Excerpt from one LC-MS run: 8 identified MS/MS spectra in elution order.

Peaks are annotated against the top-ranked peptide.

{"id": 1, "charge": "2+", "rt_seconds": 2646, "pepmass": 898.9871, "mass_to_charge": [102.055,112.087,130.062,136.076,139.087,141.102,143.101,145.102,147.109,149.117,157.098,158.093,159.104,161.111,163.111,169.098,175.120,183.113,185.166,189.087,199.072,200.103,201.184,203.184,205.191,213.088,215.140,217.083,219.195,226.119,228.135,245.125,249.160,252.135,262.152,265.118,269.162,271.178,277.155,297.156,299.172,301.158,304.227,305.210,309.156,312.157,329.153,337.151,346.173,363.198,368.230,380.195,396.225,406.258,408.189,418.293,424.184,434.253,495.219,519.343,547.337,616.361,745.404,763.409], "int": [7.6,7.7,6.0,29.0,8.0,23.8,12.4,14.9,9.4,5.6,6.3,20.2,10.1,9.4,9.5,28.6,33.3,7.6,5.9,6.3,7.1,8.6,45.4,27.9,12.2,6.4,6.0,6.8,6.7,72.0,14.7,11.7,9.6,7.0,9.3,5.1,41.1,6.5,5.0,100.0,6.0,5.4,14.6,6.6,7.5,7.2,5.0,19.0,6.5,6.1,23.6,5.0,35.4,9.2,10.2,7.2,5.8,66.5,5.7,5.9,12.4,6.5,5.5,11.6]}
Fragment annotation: 175.120: y1 +R | 262.152: y2 +S | 363.198: y3 +T | 434.253: b1 +[+304.2054]-E | 547.337: b2 +L | 763.409: b4 +SE | 158.093: y1-NH3 | 245.125: y2-NH3 | 346.173: y3-NH3 | 396.225: y7-H2O^2 | 616.361: b3-H2O | 745.404: b4-H2O | 406.258: a1 | 519.343: a2 | 200.103: internal AGA | 226.119: internal PAG | 228.135: internal GAV | 297.156: internal PAGA | 299.172: internal AGAV | 102.055: imm. E | 112.087: imm. R-NH3 | 136.076: imm. Y | 305.210: cleaved tag
Proposed peptide: [+304.2054]-ELSEPAGAVIYTSR [90%]
Calculated mass: 1795.9623 Da
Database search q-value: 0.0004
Neutral mass: 1795.960 Da

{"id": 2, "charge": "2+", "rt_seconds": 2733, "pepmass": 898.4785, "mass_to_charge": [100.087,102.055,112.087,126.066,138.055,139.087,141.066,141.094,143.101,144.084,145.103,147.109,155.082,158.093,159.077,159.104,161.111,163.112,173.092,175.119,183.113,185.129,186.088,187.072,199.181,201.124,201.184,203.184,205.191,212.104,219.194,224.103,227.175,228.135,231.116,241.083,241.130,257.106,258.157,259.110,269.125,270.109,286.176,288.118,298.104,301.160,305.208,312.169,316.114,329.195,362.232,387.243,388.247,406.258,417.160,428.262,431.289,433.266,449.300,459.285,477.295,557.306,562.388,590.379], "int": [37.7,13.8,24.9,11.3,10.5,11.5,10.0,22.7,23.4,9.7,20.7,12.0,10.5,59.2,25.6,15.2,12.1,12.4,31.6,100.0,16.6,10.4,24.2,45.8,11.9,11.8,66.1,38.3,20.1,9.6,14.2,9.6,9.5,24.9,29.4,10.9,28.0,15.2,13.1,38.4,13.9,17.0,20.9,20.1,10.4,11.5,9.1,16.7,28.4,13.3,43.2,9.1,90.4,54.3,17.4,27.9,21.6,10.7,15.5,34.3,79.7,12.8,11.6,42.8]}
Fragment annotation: 175.119: y1 +R | 406.258: b1 +[+304.2054]-T | 477.295: b2 +A | 590.379: b3 +L | 158.093: y1-NH3 | 258.157: y2-CH4SO | 329.195: y3-CH4SO | 428.262: y4-CH4SO | 557.306: y5-CH4SO | 459.285: b2-H2O | 449.300: a2 | 562.388: a3 | 270.109: internal TGE-H2O | 288.118: internal TGE | 298.104: internal GEE-H2O | 316.114: internal GEE | 417.160: internal TGEE | 102.055: imm. E | 112.087: imm. R-NH3 | 305.208: cleaved tag
Proposed peptide: [+304.2054]-TALINATGEEVAM[+15.9949]R [90%]
Calculated mass: 1794.9453 Da
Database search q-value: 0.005
Neutral mass: 1794.942 Da

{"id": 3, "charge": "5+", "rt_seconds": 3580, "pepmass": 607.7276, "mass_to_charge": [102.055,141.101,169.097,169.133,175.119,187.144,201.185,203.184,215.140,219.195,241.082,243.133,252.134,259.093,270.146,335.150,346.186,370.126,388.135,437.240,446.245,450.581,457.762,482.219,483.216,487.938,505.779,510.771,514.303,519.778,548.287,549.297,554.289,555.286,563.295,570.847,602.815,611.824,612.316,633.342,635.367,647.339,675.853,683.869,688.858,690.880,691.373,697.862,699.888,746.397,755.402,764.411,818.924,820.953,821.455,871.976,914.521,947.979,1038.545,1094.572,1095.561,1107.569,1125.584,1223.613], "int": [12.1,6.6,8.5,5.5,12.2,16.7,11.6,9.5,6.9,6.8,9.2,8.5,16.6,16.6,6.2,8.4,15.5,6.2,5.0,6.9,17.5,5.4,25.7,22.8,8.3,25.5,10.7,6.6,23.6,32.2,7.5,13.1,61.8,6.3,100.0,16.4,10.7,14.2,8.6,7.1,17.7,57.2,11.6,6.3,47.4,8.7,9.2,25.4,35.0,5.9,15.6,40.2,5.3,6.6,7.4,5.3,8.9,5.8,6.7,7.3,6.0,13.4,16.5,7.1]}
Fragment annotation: 175.119: y1 +R | 335.150: y2 +C[+57.0215] | 482.219: y3 +F | 914.521: y4 +K[+304.2054] | 457.762: y4^2 | 514.303: y5^2 +I | 570.847: y6^2 +L | 635.367: y7^2 +E | 699.888: y8^2 +E | 764.411: y9^2 +E | 820.953: y10^2 +I | 691.373: b3 +[+304.2054]-DRD | 346.186: b3^2 | 446.245: b5^2 +VT | 1038.545: b6 +F | 519.778: b6^2 | 1125.584: b7 +S | 563.295: b7^2 | 611.824: b8^2 +P | 647.339: b9^2 +A | 697.862: b10^2 +T | 818.924: b12^2 +IE | 947.979: b14^2 +EE | 690.880: y8-H2O^2 | 755.402: y9-H2O^2 | 437.240: b5-H2O^2 | 510.771: b6-H2O^2 | 1107.569: b7-H2O | 554.289: b7-H2O^2 | 602.815: b8-H2O^2 | 688.858: b10-H2O^2 | 141.101: internal PA-CO | 169.097: internal PA | 187.144: internal TI-CO | 215.140: internal TI | 241.082: internal EE-H2O | 243.133: internal IE | 252.134: internal PAT-H2O | 259.093: internal EE | 270.146: internal PAT | 370.126: internal EEE-H2O | 388.135: internal EEE | 102.055: imm. E | 483.216: y3 isotope | 612.316: b8^2 isotope | 821.455: y10^2 isotope
Proposed peptide: [+304.2054]-DRDVTFSPATIEEELIK[+304.2054]FC[+57.0215]R [99%]
Calculated mass: 3033.6055 Da
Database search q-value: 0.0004
Neutral mass: 3033.602 Da

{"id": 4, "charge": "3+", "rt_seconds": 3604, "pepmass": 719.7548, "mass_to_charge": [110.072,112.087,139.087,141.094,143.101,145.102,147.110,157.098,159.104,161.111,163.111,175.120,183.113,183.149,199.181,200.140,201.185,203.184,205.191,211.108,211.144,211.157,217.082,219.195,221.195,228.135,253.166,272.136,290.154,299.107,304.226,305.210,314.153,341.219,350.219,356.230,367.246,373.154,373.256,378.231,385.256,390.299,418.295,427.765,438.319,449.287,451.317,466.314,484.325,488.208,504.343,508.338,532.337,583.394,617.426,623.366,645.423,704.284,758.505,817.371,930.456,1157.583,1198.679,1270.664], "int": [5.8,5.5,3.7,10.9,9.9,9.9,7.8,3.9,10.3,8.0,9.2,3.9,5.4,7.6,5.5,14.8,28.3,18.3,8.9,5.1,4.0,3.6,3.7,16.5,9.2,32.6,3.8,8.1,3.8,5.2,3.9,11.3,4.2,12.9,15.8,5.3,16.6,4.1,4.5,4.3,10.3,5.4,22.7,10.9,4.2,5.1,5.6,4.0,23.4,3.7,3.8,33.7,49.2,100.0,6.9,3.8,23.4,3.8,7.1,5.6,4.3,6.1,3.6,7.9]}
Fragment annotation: 373.256: y3 +RVV | 583.394: y5 +PL | 427.765: y7^2 +RD | 418.295: b1 +[+304.2054]-I | 532.337: b2 +N | 645.423: b3 +I | 758.505: b4 +I | 356.230: y3-NH3 | 390.299: a1 | 504.343: a2 | 617.426: a3 | 341.219: internal NII | 367.246: internal PLR | 466.314: internal PLRV | 488.208: internal TDRD | 112.087: imm. R-NH3 | 305.210: cleaved tag
Proposed peptide: [+304.2054]-INIILSETDRDPLRVV [90%]
Calculated mass: 2156.2472 Da
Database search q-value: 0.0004
Neutral mass: 2156.243 Da

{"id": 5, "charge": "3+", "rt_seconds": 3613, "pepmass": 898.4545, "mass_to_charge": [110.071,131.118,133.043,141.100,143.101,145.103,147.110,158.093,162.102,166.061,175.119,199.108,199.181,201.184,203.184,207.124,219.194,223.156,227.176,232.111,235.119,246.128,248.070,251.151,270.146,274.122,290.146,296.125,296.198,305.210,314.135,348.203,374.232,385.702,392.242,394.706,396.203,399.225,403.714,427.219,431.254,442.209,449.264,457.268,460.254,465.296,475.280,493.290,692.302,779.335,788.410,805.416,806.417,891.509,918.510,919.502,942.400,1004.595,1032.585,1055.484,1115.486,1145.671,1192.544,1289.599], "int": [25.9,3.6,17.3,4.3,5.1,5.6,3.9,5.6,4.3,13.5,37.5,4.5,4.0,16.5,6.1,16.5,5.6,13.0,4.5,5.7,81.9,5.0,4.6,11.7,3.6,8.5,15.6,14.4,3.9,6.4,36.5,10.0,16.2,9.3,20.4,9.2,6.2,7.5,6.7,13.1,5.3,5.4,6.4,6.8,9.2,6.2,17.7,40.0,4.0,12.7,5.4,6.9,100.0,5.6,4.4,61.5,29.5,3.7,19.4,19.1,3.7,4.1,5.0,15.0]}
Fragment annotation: 175.119: y1 +R | 290.146: y2 +D | 692.302: y5 +C[+57.0215]LE | 779.335: y6 +S | 942.400: y7 +Y | 1055.484: y8 +L | 1192.544: y9 +H | 1289.599: y10 +P | 392.242: b1 +[+304.2054]-S | 493.290: b2 +T | 806.417: b5 +PTD | 919.502: b6 +L | 1032.585: b7 +I | 1145.671: b8 +L | 158.093: y1-NH3 | 475.280: b2-H2O | 788.410: b5-H2O | 465.296: a2 | 891.509: a6 | 1004.595: a7 | 199.108: internal TP | 199.181: internal LI-CO | 207.124: internal PH-CO | 223.156: internal HL-CO | 227.176: internal LI | 235.119: internal PH | 246.128: internal LC[+57.0215]-CO | 248.070: internal SC[+57.0215] | 251.151: internal HL | 274.122: internal LC[+57.0215] | 296.125: internal PTD-H2O | 314.135: internal PTD | 348.203: internal PHL | 427.219: internal PTDL | 110.071: imm. H | 133.043: imm. C(cam) | 305.210: cleaved tag
Proposed peptide: [+304.2054]-STPTDLILC[+57.0215]VPHLYSC[+57.0215]LEDR [99%]
Calculated mass: 2692.3507 Da
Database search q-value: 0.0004
Neutral mass: 2692.342 Da

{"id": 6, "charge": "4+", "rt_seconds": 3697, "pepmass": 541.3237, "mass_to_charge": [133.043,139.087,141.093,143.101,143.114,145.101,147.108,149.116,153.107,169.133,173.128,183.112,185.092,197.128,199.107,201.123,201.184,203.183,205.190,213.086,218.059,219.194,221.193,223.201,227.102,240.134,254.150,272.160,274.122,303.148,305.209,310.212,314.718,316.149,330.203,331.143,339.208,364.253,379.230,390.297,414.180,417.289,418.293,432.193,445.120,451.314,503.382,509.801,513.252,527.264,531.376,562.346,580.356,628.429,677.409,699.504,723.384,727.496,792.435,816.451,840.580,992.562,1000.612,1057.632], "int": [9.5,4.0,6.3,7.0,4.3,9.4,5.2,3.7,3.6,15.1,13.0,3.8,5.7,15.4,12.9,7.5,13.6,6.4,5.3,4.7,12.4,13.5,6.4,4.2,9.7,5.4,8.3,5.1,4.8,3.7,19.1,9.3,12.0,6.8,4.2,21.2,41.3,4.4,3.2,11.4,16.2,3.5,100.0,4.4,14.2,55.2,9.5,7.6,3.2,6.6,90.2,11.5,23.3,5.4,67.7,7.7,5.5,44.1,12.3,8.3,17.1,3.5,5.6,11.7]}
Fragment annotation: 451.314: y1 +K[+304.2054] | 580.356: y2 +E | 677.409: y3 +P | 339.208: y3^2 | 792.435: y4 +D | 816.451: y12^2 | 418.293: b1 +[+304.2054]-I | 531.376: b2 +L | 628.429: b3 +P | 727.496: b4 +V | 840.580: b5 +L | 1000.612: b6 +C[+57.0215] | 1057.632: b7 +G | 562.346: y2-H2O | 330.203: y3-H2O^2 | 390.297: a1 | 503.382: a2 | 699.504: a4 | 169.133: internal PV-CO | 173.128: internal TV-CO | 183.112: internal TV-H2O | 185.092: internal DP-CO | 197.128: internal PV | 199.107: internal PE-CO | 201.123: internal TV | 213.086: internal DP | 218.059: internal C[+57.0215]G | 227.102: internal PE | 254.150: internal GLT-H2O | 272.160: internal GLT | 274.122: internal LC[+57.0215] | 310.212: internal LPV | 316.149: internal TVD | 331.143: internal LC[+57.0215]G | 432.193: internal C[+57.0215]GLT | 527.264: internal PVLC[+57.0215]G | 133.043: imm. C(cam) | 305.209: cleaved tag
Proposed peptide: [+304.2054]-ILPVLC[+57.0215]GLTVDPEK[+304.2054] [99%]
Calculated mass: 2161.2642 Da
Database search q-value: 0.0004
Neutral mass: 2161.266 Da

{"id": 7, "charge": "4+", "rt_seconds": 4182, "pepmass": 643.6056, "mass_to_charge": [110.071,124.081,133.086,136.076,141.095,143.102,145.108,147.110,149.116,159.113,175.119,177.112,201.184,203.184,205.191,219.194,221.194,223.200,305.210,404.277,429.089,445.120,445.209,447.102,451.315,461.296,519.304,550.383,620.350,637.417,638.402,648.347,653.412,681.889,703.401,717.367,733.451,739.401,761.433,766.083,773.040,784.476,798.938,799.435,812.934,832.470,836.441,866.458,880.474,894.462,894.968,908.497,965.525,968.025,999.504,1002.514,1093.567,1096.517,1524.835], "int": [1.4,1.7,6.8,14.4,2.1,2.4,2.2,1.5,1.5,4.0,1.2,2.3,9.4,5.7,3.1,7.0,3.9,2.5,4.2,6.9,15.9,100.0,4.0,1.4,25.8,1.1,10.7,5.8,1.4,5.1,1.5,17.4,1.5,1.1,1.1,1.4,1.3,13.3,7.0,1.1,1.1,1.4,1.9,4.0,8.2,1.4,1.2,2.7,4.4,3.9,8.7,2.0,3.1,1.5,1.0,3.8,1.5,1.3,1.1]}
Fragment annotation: 451.315: y1 +K[+304.2054] | 550.383: y2 +V | 637.417: y3 +S | 784.476: y4 +F | 832.470: y11^2 | 404.277: b1 +[+304.2054]-V | 519.304: b2 +D | 648.347: b3 +E | 761.433: b4 +I | 908.497: b5 +F | 965.525: b6 +G | 1093.567: b7 +Q | 681.889: b9^2 +LR | 739.401: b10^2 +D | 812.934: b11^2 +F | 894.462: b12^2 +Y | 1002.514: b14-H2O^2 | 620.350: a3 | 136.076: imm. Y | 305.210: cleaved tag
Proposed peptide: [+304.2054]-VDEIFGQLRDFYFSVK[+304.2054] [99%]
Calculated mass: 2570.3994 Da
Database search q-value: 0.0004
Neutral mass: 2570.393 Da

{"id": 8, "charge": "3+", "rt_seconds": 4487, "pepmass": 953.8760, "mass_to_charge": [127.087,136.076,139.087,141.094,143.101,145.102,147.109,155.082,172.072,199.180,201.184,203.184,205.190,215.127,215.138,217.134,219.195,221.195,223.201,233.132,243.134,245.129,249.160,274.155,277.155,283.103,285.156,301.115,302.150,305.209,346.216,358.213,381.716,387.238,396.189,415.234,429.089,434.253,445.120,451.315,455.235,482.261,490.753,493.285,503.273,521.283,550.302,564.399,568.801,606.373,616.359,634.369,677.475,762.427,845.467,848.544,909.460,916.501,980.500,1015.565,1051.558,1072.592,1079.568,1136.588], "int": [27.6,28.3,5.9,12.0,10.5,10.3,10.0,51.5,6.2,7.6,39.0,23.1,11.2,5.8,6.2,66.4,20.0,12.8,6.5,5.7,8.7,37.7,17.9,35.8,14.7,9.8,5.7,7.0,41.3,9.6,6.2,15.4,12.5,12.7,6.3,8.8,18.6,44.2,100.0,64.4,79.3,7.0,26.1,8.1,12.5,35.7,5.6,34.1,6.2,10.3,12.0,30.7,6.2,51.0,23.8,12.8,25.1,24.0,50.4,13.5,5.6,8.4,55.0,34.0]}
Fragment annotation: 451.315: y1 +K[+304.2054] | 564.399: y2 +L | 677.475: y3 +L | 848.544: y5 +GN | 434.253: b1 +[+304.2054]-E | 521.283: b2 +S | 634.369: b3 +I | 762.427: b4 +Q | 909.460: b5 +M[+15.9949] | 980.500: b6 +A | 1079.568: b7 +V | 1136.588: b8 +G | 503.273: b2-H2O | 616.359: b3-H2O | 845.467: b5-CH4SO | 916.501: b6-CH4SO | 1015.565: b7-CH4SO | 1072.592: b8-CH4SO | 493.285: a2 | 606.373: a3 | 1051.558: a7 | 283.103: internal EGN-H2O | 285.156: internal GNL | 301.115: internal EGN | 302.150: internal GPF | 358.213: internal PFL | 415.234: internal GPFL | 136.076: imm. Y | 305.209: cleaved tag
Proposed peptide: [+304.2054]-ESIQM[+15.9949]AVGPFLYILEGNLLK[+304.2054] [99%]
Calculated mass: 2858.6077 Da
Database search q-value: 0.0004
Neutral mass: 2858.606 Da

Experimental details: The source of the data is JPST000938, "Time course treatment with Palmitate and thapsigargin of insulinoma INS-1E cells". Sample source (organism): Rattus rattus. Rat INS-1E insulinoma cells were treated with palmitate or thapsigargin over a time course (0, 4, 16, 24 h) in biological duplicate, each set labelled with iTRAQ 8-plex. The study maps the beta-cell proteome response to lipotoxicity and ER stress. The sample: material: INS-1E insulinoma cells; strain: INS-1E. enzyme=trypsin. How were the spectra acquired? On LTQ Orbitrap Velos, using HCD.